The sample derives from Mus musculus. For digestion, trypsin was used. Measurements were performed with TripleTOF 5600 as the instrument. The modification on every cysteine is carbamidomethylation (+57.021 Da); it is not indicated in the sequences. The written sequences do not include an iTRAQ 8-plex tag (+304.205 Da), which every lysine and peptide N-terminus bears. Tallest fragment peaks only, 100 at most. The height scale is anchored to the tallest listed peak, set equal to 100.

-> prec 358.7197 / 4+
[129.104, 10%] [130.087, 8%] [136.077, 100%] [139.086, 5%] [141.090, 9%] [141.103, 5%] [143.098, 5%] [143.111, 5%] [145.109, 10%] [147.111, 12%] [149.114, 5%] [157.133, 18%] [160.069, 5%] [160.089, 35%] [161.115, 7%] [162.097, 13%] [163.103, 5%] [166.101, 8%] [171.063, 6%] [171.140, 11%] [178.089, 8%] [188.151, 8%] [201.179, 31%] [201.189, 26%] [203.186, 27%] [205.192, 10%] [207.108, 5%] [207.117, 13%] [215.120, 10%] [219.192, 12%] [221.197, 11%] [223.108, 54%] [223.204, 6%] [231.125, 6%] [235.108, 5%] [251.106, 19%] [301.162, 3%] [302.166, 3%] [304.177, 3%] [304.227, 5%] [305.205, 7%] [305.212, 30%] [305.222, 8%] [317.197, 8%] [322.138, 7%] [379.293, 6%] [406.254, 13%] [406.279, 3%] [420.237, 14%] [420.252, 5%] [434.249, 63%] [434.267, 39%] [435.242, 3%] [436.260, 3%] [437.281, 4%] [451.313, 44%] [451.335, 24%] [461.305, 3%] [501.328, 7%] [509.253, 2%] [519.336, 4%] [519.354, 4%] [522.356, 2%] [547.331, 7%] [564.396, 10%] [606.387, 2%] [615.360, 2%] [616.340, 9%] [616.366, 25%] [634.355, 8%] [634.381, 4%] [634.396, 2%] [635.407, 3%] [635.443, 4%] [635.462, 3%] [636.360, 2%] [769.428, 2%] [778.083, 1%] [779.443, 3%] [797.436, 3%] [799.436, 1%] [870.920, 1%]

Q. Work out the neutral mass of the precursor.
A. A neutral mass of 1430.850 Da follows from (m/z − 1.00728) × 4.

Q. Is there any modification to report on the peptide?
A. Modifications to report: none.

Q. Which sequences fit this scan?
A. EISYAIK (firm)

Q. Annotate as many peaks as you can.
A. 451.313: y1; 564.396: y2; 635.443: y3; 434.249: b1; 547.331: b2; 634.381: b3; 797.436: b4; 434.267: y5-H2O++; 616.366: b3-H2O; 406.254: a1; 519.336: a2; 606.387: a3; 769.428: a4; 322.138: internal SYA; 136.077: imm(Y); 305.212: whole tag

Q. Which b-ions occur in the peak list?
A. b1, b2, b3 and b4.

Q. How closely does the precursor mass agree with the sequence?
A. We calculate m/z 358.7221, so the error is -6.8 ppm.

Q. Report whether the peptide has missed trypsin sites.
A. None present.